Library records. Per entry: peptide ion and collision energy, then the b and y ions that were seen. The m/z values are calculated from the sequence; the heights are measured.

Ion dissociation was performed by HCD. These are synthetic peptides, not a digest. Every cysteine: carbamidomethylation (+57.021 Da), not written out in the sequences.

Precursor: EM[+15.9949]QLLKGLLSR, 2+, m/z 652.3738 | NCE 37
175.1190	20	y(1)+
262.1510	10	y(2)+
277.0853	18	b(2)+
337.2214	6	y(6)++
375.2350	11	y(3)+
393.7634	3	y(7)++
405.1439	18	b(3)+
450.3055	4	y(8)++
488.3191	9	y(4)+
514.3348	5	y(9)++
518.2279	6	b(4)+
545.3406	100	y(5)+
587.8525	4	y(10)++
673.4355	96	y(6)+
786.5196	87	y(7)+
816.4284	1	b(7)+
899.6036	43	y(8)+
1027.6622	30	y(9)+

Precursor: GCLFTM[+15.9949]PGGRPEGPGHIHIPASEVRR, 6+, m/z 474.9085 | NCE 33
175.1190	20	y(1)+
215.6479	33	y(3)++
218.0594	36	b(2)+
272.1559	2	y(7)+++
323.6852	1	y(5)++
331.1435	13	b(3)+
331.2201	1	y(2)+
355.5368	16	y(9)+++
359.2037	3	y(6)++
393.2315	9	y(10)+++
407.7301	100	y(7)++
430.2885	3	y(3)+
438.9178	8	y(11)+++
464.2722	31	y(8)++
478.2119	4	b(4)+
490.2759	3	y(13)+++
509.2831	8	y(14)+++
532.8016	54	y(9)++
579.2595	7	b(5)+
584.6482	5	y(16)+++
589.3436	19	y(10)++
646.3631	3	y(5)+
655.6890	3	y(18)+++
657.8731	2	y(11)++
674.6962	15	y(19)+++
686.3839	4	y(12)++
707.0471	21	y(20)+++
717.4002	2	y(6)+
734.9102	1	y(13)++
763.4210	3	y(14)++
814.4530	34	y(7)+
876.4590	2	y(24)+++
876.4686	2	y(16)++
927.5370	2	y(8)+

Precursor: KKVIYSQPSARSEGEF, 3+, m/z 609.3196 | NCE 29
129.1022	9	b(2)++
166.0863	92	y(1)+
257.1972	6	b(2)+
295.1288	1	y(2)+
316.7101	2	b(5)++
352.1503	2	y(3)+
356.2656	6	b(3)+
360.2262	7	b(6)++
424.2554	34	b(7)++
469.3497	11	b(4)+
472.7818	2	b(8)++
490.2276	99	y(9)++
516.2979	3	b(9)++
551.8164	1	b(10)++
568.2249	1	y(5)+
629.8669	3	b(11)++
632.4130	13	b(5)+
673.3830	1	b(12)++
719.4450	10	b(6)+
724.3260	4	y(6)+
737.9042	9	b(13)++
766.4150	12	b(14)++
795.3632	10	y(7)+
830.9363	92	b(15)++
847.5036	32	b(7)+
882.3952	15	y(8)+
979.4479	100	y(9)+
1107.5065	1	y(10)+

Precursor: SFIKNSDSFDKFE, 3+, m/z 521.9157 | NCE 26
148.0604	10	y(1)+
235.1077	63	b(2)+
269.6290	1	y(4)++
295.1288	15	y(2)+
295.6685	1	b(5)++
339.1845	1	b(6)++
343.1632	17	y(5)++
348.1918	6	b(3)+
386.6792	7	y(6)++
396.6980	9	b(7)++
423.2238	14	y(3)+
440.2140	5	b(8)++
476.2867	1	b(4)+
513.7482	1	b(9)++
538.2507	56	y(4)+
590.3297	3	b(5)+
608.7776	31	y(10)++
635.3091	1	b(11)++
665.3197	100	y(11)++
677.3617	4	b(6)+
685.3192	24	y(5)+
708.8433	2	b(12)++
738.8539	6	y(12)++
772.3512	22	y(6)+
792.3887	15	b(7)+
879.4207	7	b(8)+
887.3781	3	y(7)+
974.4102	2	y(8)+
1026.4891	1	b(9)+
1088.4531	9	y(9)+
1141.5160	1	b(10)+
1216.5481	1	y(10)+
1269.6110	1	b(11)+

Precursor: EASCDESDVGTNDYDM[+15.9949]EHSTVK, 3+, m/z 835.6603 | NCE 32
147.1128	52	y(1)+
201.0870	52	b(2)+
246.1812	32	y(2)+
347.2289	46	y(3)+
434.2609	70	y(4)+
563.2477	54	y(9)++
571.3198	60	y(5)+
677.7827	42	y(11)++
728.3065	26	y(12)++
756.8172	100	y(13)++
806.3514	47	y(14)++
847.3978	34	y(7)+
863.8649	28	y(15)++
894.2782	24	b(8)+
907.3809	54	y(16)++
962.4247	62	y(8)+
971.9022	23	y(17)++
1029.4156	55	y(18)++
1125.4882	51	y(9)+
1240.5150	58	y(10)+
1354.5580	33	y(11)+
1512.6271	41	y(13)+

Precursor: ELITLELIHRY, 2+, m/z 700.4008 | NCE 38
182.0812	13	y(1)+
243.1339	64	b(2)+
338.1823	15	y(2)+
356.2180	10	b(3)+
457.2657	14	b(4)+
472.2716	3	y(7)++
475.2412	27	y(3)+
522.7955	5	y(8)++
570.3497	4	b(5)+
579.3375	2	y(9)++
588.3253	27	y(4)+
699.3923	1	b(6)+
701.4093	45	y(5)+
830.4519	63	y(6)+
943.5359	44	y(7)+
1044.5836	100	y(8)+
1157.6677	25	y(9)+

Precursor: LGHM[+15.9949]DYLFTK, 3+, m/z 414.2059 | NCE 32
147.1128	65	y(1)+
154.5895	1	b(3)++
171.1128	3	b(2)+
198.1181	4	y(3)++
228.1072	1	b(4)++
248.1605	100	y(2)+
254.6601	2	y(4)++
285.6207	15	b(5)++
308.1717	20	b(3)+
367.1523	2	b(6)++
395.2289	87	y(3)+
455.2071	7	b(4)+
508.3130	32	y(4)+
535.7524	6	y(8)++
547.7524	1	b(9)++
564.2631	15	y(9)++
570.2341	30	b(5)+
671.3763	10	y(5)+
733.2974	33	b(6)+
786.4033	9	y(6)+
846.3815	4	b(7)+
933.4387	10	y(7)+

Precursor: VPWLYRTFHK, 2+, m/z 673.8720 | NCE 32
147.1128	25	y(1)+
197.1284	21	b(2)+
284.1717	12	y(2)+
383.2078	10	b(3)+
431.2401	2	y(3)+
496.2918	5	b(4)+
532.2878	5	y(4)+
532.2898	5	b(8)++
575.8115	15	y(8)++
600.8193	5	b(9)++
624.3378	100	y(9)++
688.3889	7	y(5)+
815.4563	2	b(6)+
851.4523	25	y(6)+
964.5363	36	y(7)+
1063.5724	11	b(8)+
1150.6156	38	y(8)+
1200.6312	8	b(9)+
1247.6683	7	y(9)+